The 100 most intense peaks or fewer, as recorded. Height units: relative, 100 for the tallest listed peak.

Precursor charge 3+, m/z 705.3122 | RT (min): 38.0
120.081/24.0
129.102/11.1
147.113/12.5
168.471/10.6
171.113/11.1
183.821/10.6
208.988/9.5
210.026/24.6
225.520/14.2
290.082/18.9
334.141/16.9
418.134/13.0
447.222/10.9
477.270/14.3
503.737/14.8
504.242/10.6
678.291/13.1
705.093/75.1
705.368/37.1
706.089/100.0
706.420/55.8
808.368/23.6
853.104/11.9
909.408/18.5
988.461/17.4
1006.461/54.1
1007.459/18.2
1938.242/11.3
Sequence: IC(+57.02)EQFEAETPTDSETTQK
Posterior probability: 0.90
Alternative assignments: -
Modified residues: carbamidomethylation on C2; Elemental formula: C87H136N22O37S; Monoisotopic mass: 2112.9157 Da; Mass error: -0.5 ppm; Bond coverage: 6 of 17; Protein's organism: Homo sapiens; Neutral mass: 2112.915 Da; Order taken from the database: I1-F5, E6-T9, D12-E14, T15-Q17
Interpreted peaks: 147.11 = y1, 477.27 = y4, 808.37 = y7, 909.41 = y8, 1006.46 = y9, 503.74 = y9++, 678.29 = b5, 129.10 = y1-H2O, 988.46 = y9-H2O, 290.08 = int C(+57.02)E, 120.08 = Imm-F, 504.24 = y9++ M+1, 1007.46 = y9 M+1

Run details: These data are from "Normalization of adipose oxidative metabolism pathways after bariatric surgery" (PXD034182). Sampled organism(s): Homo sapiens. Experimental condition: material: subcutaneous abdominal adipose tissue; clinical group: morbid obesity; time: baseline (at surgery). Proteolytic enzyme: trypsin. The fragmentation method was HCD, and the measurements were made on Q Exactive HF.